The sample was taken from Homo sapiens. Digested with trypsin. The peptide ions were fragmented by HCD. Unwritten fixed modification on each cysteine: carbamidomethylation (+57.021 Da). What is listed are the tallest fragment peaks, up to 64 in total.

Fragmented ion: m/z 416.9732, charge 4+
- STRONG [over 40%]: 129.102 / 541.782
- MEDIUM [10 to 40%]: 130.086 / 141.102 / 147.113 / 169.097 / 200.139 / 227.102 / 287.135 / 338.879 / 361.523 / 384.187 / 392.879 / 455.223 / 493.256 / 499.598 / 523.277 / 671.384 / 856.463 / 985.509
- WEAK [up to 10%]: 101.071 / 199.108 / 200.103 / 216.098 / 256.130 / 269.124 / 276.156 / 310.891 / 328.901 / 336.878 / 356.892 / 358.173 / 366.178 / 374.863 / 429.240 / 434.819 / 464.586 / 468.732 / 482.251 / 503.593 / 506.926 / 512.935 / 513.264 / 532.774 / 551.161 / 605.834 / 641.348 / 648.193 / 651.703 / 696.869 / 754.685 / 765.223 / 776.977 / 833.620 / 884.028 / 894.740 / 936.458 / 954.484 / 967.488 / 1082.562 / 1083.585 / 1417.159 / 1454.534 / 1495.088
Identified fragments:
101.071 → Q immonium
129.102 → y1-H2O
130.086 → y1-NH3
141.102 → a2
147.113 → y1
169.097 → b2
199.108 → PE-CO internal
200.103 → QA internal
200.139 → AK internal
216.098 → SQ internal
227.102 → PE internal
256.130 → b3
269.124 → ASQ-H2O internal
276.156 → y2
287.135 → ASQ internal
358.173 → ASQA internal
361.523 → y10+++
366.178 → b4-H2O
384.187 → b4
455.223 → b5
493.256 → y9++
499.598 → y14+++
506.926 → b15+++
523.277 → y15+++
532.774 → y10-H2O++
541.782 → y10++
605.834 → y11++
641.348 → y12++
671.384 → y6
696.869 → y13-NH3++
856.463 → y8
967.488 → y9-H2O
985.509 → y9
1082.562 → y10
Suggested sequence: PASQAKPEGQPRAAEK [99%]
Formula: C70H117N23O24
Calculated mass: 1663.8642 Da
Precursor error: -0.3 ppm
Share of listed intensity explained: 76%
Protein's organism: Homo sapiens
Observed mass: 1663.864 Da
Order taken from the database: G9-Q10, P11-A14